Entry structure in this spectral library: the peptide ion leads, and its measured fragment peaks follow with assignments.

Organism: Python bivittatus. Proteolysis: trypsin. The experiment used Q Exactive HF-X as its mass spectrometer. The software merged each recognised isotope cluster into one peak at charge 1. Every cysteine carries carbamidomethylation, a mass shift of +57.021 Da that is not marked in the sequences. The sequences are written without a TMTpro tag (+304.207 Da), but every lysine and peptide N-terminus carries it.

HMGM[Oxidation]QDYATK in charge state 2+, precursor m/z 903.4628
m/z: 173.150; Int: 23
m/z: 175.119; Int: 84
m/z: 210.329; Int: 21
m/z: 230.170; Int: 173
m/z: 232.177; Int: 11
m/z: 233.181; Int: 20
m/z: 248.194; Int: 25
m/z: 269.107; Int: 10
m/z: 274.187; Int: 13
m/z: 276.216; Int: 14
m/z: 305.214; Int: 104 "cleaved tag"
m/z: 341.181; Int: 13
m/z: 344.212; Int: 11
m/z: 388.288; Int: 16
m/z: 406.262; Int: 19
m/z: 414.278; Int: 146 "a1"
m/z: 419.257; Int: 26
m/z: 441.270; Int: 11
m/z: 442.273; Int: 315 "b1"
m/z: 451.320; Int: 144 "y1"
m/z: 455.262; Int: 23
m/z: 498.267; Int: 64
m/z: 515.294; Int: 40
m/z: 535.340; Int: 17 "y2-NH3"
m/z: 545.319; Int: 30 "a2"
m/z: 546.356; Int: 13
m/z: 552.368; Int: 138 "y2"
m/z: 554.327; Int: 12
m/z: 573.314; Int: 138 "b2"
m/z: 582.321; Int: 23
m/z: 623.405; Int: 90 "y3"
m/z: 626.327; Int: 11
m/z: 630.336; Int: 63 "b3"
m/z: 713.372; Int: 39 "b4-CH4SO"
m/z: 729.391; Int: 43
m/z: 746.417; Int: 12
m/z: 747.402; Int: 26
m/z: 751.357; Int: 11
m/z: 777.371; Int: 25 "b4"
m/z: 786.468; Int: 175 "y4"
m/z: 787.420; Int: 14
m/z: 801.338; Int: 11
m/z: 807.509; Int: 53
m/z: 841.430; Int: 39 "b5-CH4SO"
m/z: 843.472; Int: 41
m/z: 861.485; Int: 15
m/z: 869.459; Int: 26
m/z: 885.497; Int: 67
m/z: 886.485; Int: 267
m/z: 901.497; Int: 61 "y5"
m/z: 905.429; Int: 18 "b5"
m/z: 956.458; Int: 173 "b6-CH4SO"
m/z: 1012.530; Int: 11 "y6-NH3"
m/z: 1014.492; Int: 15
m/z: 1020.455; Int: 62 "b6"
m/z: 1029.555; Int: 44 "y6"
m/z: 1034.437; Int: 19
m/z: 1065.512; Int: 29
m/z: 1091.530; Int: 15
m/z: 1112.592; Int: 22 "y7-CH4SO"
m/z: 1119.521; Int: 61 "b7-CH4SO"
m/z: 1135.485; Int: 15
m/z: 1144.534; Int: 24
m/z: 1169.612; Int: 105 "y8-CH4SO"
m/z: 1183.519; Int: 35 "b7"
m/z: 1190.558; Int: 70 "b8-CH4SO"
m/z: 1233.612; Int: 26 "y8"
m/z: 1254.559; Int: 34 "b8"
m/z: 1273.598; Int: 24
m/z: 1291.607; Int: 27 "b9-CH4SO"
m/z: 1300.653; Int: 112 "y9-CH4SO"
m/z: 1309.618; Int: 14
m/z: 1337.615; Int: 20
m/z: 1355.609; Int: 13 "b9"
m/z: 1357.635; Int: 13
m/z: 1364.653; Int: 30 "y9"
m/z: 1437.712; Int: 71
m/z: 1500.739; Int: 21
m/z: 1512.758; Int: 67
m/z: 1550.761; Int: 11
m/z: 1568.782; Int: 115
m/z: 1576.757; Int: 11
m/z: 1581.780; Int: 87
m/z: 1585.796; Int: 817
m/z: 1613.789; Int: 30
m/z: 1631.781; Int: 43
m/z: 1634.774; Int: 11
m/z: 1645.776; Int: 27
m/z: 1649.795; Int: 241
m/z: 1653.885; Int: 14
m/z: 1656.865; Int: 111
m/z: 1667.903; Int: 13
m/z: 1698.880; Int: 25
m/z: 1723.902; Int: 49
m/z: 1741.918; Int: 1000
m/z: 1787.900; Int: 29
m/z: 1790.894; Int: 27
Est. probability: 99%

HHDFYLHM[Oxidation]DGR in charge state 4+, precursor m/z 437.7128
m/z: 110.072; Int: 1000 "imm(H)"
m/z: 111.069; Int: 12
m/z: 112.087; Int: 12 "imm(R-NH3)"
m/z: 120.081; Int: 42 "imm(F)"
m/z: 136.076; Int: 170 "imm(Y)"
m/z: 158.092; Int: 28 "y1-NH3"
m/z: 175.119; Int: 40 "y1"
m/z: 181.108; Int: 14
m/z: 187.960; Int: 33
m/z: 189.956; Int: 32
m/z: 207.643; Int: 80
m/z: 209.615; Int: 30
m/z: 215.114; Int: 19 "y2-NH3"
m/z: 216.122; Int: 11
m/z: 221.103; Int: 19
m/z: 221.640; Int: 16 "b1++"
m/z: 223.156; Int: 12
m/z: 230.170; Int: 10
m/z: 232.140; Int: 290 "y2"
m/z: 233.180; Int: 13
m/z: 235.108; Int: 44 "int(DF-CO)"
m/z: 249.160; Int: 12
m/z: 253.093; Int: 74 "int(HD)"
m/z: 263.103; Int: 45 "int(DF)"
m/z: 279.134; Int: 193
m/z: 283.144; Int: 21 "int(FY-CO)"
m/z: 283.942; Int: 45
m/z: 298.677; Int: 28
m/z: 305.214; Int: 74 "cleaved tag"
m/z: 311.139; Int: 10 "int(FY)"
m/z: 330.142; Int: 13 "y3-NH3"
m/z: 338.678; Int: 12 "b3-H2O++"
m/z: 343.946; Int: 12
m/z: 347.167; Int: 89 "y3"
m/z: 356.208; Int: 15
m/z: 382.151; Int: 24
m/z: 400.162; Int: 34 "int(HDF)"
m/z: 403.181; Int: 18
m/z: 414.279; Int: 143 "a1"
m/z: 426.166; Int: 18 "int(DFY)"
m/z: 430.205; Int: 218 "y4-CH4SO"
m/z: 442.274; Int: 255 "b1"
m/z: 447.288; Int: 15
m/z: 451.321; Int: 13
m/z: 459.289; Int: 59
m/z: 494.202; Int: 40 "y4"
m/z: 522.315; Int: 23
m/z: 535.231; Int: 16
m/z: 551.337; Int: 45 "a2"
m/z: 563.225; Int: 45 "int(HDFY)"
m/z: 567.264; Int: 276 "y5-CH4SO"
m/z: 568.353; Int: 117
m/z: 579.332; Int: 51 "b2"
m/z: 584.348; Int: 14
m/z: 596.347; Int: 97
m/z: 631.261; Int: 53 "y5"
m/z: 648.314; Int: 18
m/z: 676.309; Int: 36
m/z: 680.347; Int: 83 "y6-CH4SO"
m/z: 694.359; Int: 321 "b3"
m/z: 813.432; Int: 120 "a4"
m/z: 841.427; Int: 242 "b4"
m/z: 843.410; Int: 26 "y7-CH4SO"
m/z: 958.487; Int: 15
m/z: 976.496; Int: 120 "a5"
m/z: 990.479; Int: 41 "y8-CH4SO"
m/z: 1004.490; Int: 136 "b5"
m/z: 1089.580; Int: 15 "a6"
m/z: 1105.506; Int: 45 "y9-CH4SO"
m/z: 1117.577; Int: 24 "b6"
m/z: 1226.640; Int: 17
m/z: 1242.565; Int: 111 "y10-CH4SO"
m/z: 1306.563; Int: 13 "y10"
m/z: 1684.814; Int: 20
Est. probability: 99%

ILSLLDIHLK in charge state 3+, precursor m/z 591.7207
m/z: 110.072; Int: 814 "imm(H)"
m/z: 120.081; Int: 260
m/z: 136.076; Int: 38
m/z: 137.899; Int: 38
m/z: 148.678; Int: 36
m/z: 153.483; Int: 35
m/z: 166.061; Int: 53
m/z: 166.086; Int: 49
m/z: 175.119; Int: 58
m/z: 183.113; Int: 52
m/z: 197.129; Int: 93
m/z: 200.139; Int: 53
m/z: 212.092; Int: 45
m/z: 223.155; Int: 44 "int(IH-CO)"
m/z: 224.279; Int: 42
m/z: 228.134; Int: 62
m/z: 229.119; Int: 109 "int(LD)"
m/z: 230.170; Int: 59
m/z: 243.134; Int: 56
m/z: 251.150; Int: 137 "int(IH)"
m/z: 263.102; Int: 51
m/z: 280.129; Int: 62
m/z: 305.215; Int: 81 "cleaved tag"
m/z: 307.816; Int: 39
m/z: 317.199; Int: 50
m/z: 322.222; Int: 61
m/z: 323.225; Int: 939
m/z: 342.703; Int: 58
m/z: 351.235; Int: 408 "y3++"
m/z: 364.253; Int: 42
m/z: 366.253; Int: 48
m/z: 366.682; Int: 44
m/z: 367.121; Int: 46
m/z: 370.182; Int: 56
m/z: 407.777; Int: 248 "y4++"
m/z: 418.299; Int: 128 "b1"
m/z: 422.795; Int: 84
m/z: 423.220; Int: 69
m/z: 434.257; Int: 56
m/z: 442.133; Int: 44
m/z: 451.320; Int: 624 "y1"
m/z: 456.901; Int: 81
m/z: 463.937; Int: 83
m/z: 465.290; Int: 79 "y5++"
m/z: 495.962; Int: 73
m/z: 502.515; Int: 47
m/z: 505.766; Int: 55
m/z: 506.623; Int: 85
m/z: 513.972; Int: 447
m/z: 521.525; Int: 73
m/z: 527.777; Int: 58
m/z: 531.382; Int: 78 "b2"
m/z: 563.300; Int: 68
m/z: 564.404; Int: 771 "y2"
m/z: 580.326; Int: 88
m/z: 584.329; Int: 92
m/z: 600.403; Int: 64 "b3-H2O"
m/z: 608.261; Int: 63
m/z: 618.414; Int: 91 "b3"
m/z: 626.273; Int: 170
m/z: 627.330; Int: 53
m/z: 664.011; Int: 58
m/z: 675.687; Int: 101
m/z: 677.342; Int: 86
m/z: 680.707; Int: 63
m/z: 683.355; Int: 74
m/z: 686.309; Int: 83
m/z: 687.040; Int: 61
m/z: 695.713; Int: 84
m/z: 701.463; Int: 227 "y3"
m/z: 702.410; Int: 70
m/z: 717.389; Int: 74
m/z: 720.423; Int: 62
m/z: 731.501; Int: 216 "b4"
m/z: 739.357; Int: 271
m/z: 770.086; Int: 45
m/z: 776.408; Int: 54
m/z: 808.516; Int: 100
m/z: 809.520; Int: 135
m/z: 813.433; Int: 54
m/z: 814.545; Int: 55 "y4"
m/z: 822.961; Int: 48
m/z: 844.580; Int: 79 "b5"
m/z: 867.487; Int: 68
m/z: 929.575; Int: 52 "y5"
m/z: 938.025; Int: 43
m/z: 958.515; Int: 53
m/z: 959.609; Int: 1000 "b6"
m/z: 1072.693; Int: 391 "b7"
m/z: 1122.946; Int: 53
m/z: 1209.752; Int: 276 "b8"
m/z: 1252.740; Int: 109
m/z: 1280.734; Int: 600
m/z: 1294.631; Int: 53
m/z: 1322.837; Int: 110 "b9"
m/z: 1417.792; Int: 430
m/z: 1545.847; Int: 139
m/z: 1612.014; Int: 288
m/z: 2888.951; Int: 43
m/z: 2977.912; Int: 58
Est. probability: 99%

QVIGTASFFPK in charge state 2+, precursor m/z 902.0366
m/z: 110.072; Int: 211
m/z: 112.087; Int: 17
m/z: 120.081; Int: 50 "imm(F)"
m/z: 136.076; Int: 37
m/z: 155.081; Int: 17
m/z: 155.093; Int: 24
m/z: 158.093; Int: 23
m/z: 159.092; Int: 58
m/z: 170.060; Int: 18
m/z: 173.150; Int: 22
m/z: 175.119; Int: 146
m/z: 179.170; Int: 17
m/z: 181.109; Int: 15
m/z: 197.129; Int: 19
m/z: 209.103; Int: 36
m/z: 224.118; Int: 35
m/z: 227.082; Int: 21
m/z: 230.170; Int: 135
m/z: 232.177; Int: 32
m/z: 233.180; Int: 84
m/z: 244.108; Int: 35
m/z: 251.150; Int: 16
m/z: 266.125; Int: 20
m/z: 269.125; Int: 18
m/z: 292.129; Int: 15
m/z: 305.214; Int: 119 "cleaved tag"
m/z: 322.241; Int: 17
m/z: 323.225; Int: 208
m/z: 333.188; Int: 41
m/z: 348.256; Int: 19
m/z: 376.251; Int: 53
m/z: 388.288; Int: 44
m/z: 405.278; Int: 29 "a1"
m/z: 418.298; Int: 25
m/z: 433.273; Int: 221 "b1"
m/z: 451.320; Int: 146 "y1"
m/z: 461.247; Int: 65
m/z: 475.226; Int: 14
m/z: 499.263; Int: 18
m/z: 504.346; Int: 51 "a2"
m/z: 505.295; Int: 70
m/z: 532.342; Int: 164 "b2"
m/z: 534.782; Int: 32
m/z: 538.273; Int: 18
m/z: 547.371; Int: 18
m/z: 548.373; Int: 1000 "y2"
m/z: 598.306; Int: 141
m/z: 617.431; Int: 15 "a3"
m/z: 618.378; Int: 23
m/z: 645.426; Int: 130 "b3"
m/z: 695.443; Int: 91 "y3"
m/z: 702.446; Int: 32 "b4"
m/z: 711.390; Int: 73
m/z: 733.406; Int: 381
m/z: 748.424; Int: 17
m/z: 760.453; Int: 172
m/z: 778.078; Int: 16
m/z: 803.496; Int: 57 "b5"
m/z: 818.493; Int: 27
m/z: 824.474; Int: 75
m/z: 842.506; Int: 20 "y4"
m/z: 846.488; Int: 200
m/z: 856.518; Int: 23 "b6-H2O"
m/z: 858.485; Int: 27
m/z: 860.464; Int: 26
m/z: 874.533; Int: 64 "b6"
m/z: 884.502; Int: 22
m/z: 885.484; Int: 20
m/z: 929.542; Int: 32 "y5"
m/z: 943.545; Int: 70 "b7-H2O"
m/z: 952.531; Int: 22
m/z: 953.537; Int: 71
m/z: 956.572; Int: 22
m/z: 957.577; Int: 42
m/z: 961.564; Int: 61 "b7"
m/z: 968.524; Int: 33
m/z: 1000.576; Int: 16 "y6"
m/z: 1042.608; Int: 36
m/z: 1048.554; Int: 16
m/z: 1080.635; Int: 31 "a8"
m/z: 1086.592; Int: 23
m/z: 1090.619; Int: 43 "b8-H2O"
m/z: 1108.631; Int: 50 "b8"
m/z: 1116.599; Int: 178
m/z: 1118.589; Int: 14
m/z: 1158.649; Int: 68 "y8"
m/z: 1227.699; Int: 33 "a9"
m/z: 1233.605; Int: 15
m/z: 1255.697; Int: 117 "b9"
m/z: 1263.669; Int: 275
m/z: 1271.725; Int: 28 "y9"
m/z: 1324.649; Int: 26
m/z: 1334.706; Int: 198
m/z: 1352.645; Int: 32
m/z: 1441.702; Int: 25
m/z: 1471.761; Int: 41
m/z: 1473.764; Int: 19
m/z: 1641.933; Int: 67
m/z: 1643.924; Int: 26
m/z: 1646.939; Int: 119
Est. probability: 99%